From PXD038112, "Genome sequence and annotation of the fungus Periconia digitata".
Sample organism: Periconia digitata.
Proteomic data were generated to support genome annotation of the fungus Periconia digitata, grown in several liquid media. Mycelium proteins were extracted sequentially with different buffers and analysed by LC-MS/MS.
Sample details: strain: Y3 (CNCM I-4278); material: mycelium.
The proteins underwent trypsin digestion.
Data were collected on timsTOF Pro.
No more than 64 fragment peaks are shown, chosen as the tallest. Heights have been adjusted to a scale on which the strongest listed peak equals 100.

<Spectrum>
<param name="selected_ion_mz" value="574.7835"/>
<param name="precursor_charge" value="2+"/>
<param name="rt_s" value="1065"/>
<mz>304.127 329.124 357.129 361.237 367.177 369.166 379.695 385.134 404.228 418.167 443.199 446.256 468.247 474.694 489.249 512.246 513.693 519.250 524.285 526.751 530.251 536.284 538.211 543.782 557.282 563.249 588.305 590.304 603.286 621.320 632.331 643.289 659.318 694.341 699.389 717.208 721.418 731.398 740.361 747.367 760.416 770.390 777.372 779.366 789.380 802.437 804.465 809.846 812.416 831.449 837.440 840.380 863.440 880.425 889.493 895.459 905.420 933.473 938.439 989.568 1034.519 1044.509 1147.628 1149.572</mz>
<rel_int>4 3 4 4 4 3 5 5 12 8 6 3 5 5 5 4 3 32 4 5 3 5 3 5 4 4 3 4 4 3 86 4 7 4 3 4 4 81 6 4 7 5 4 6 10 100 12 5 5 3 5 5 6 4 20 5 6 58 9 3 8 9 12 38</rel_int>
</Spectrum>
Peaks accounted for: 404.23: y(3), 519.25: y(4), 632.33: y(5), 731.40: y(6), 802.44: y(7), 933.47: y(8), 1034.52: y(9), 418.17: b(4), 329.12: b(3)-H2O
Match: NTMAVLDTQR, 0.99
Modifications: none
Chemical formula: C46H81N15O17S
Precursor error: -11.4 ppm
Intensity explained: 55%
Bonds covered: 7 of 9
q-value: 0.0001
From protein: RhoGAP-domain-containing protein (PDIGIT_LOCUS7163, A0A9W4UEZ5)
Protein positions: 694-703
Organism: Periconia digitata
Measured neutral mass: 1147.552 Da
Order taken from the database: T8-R10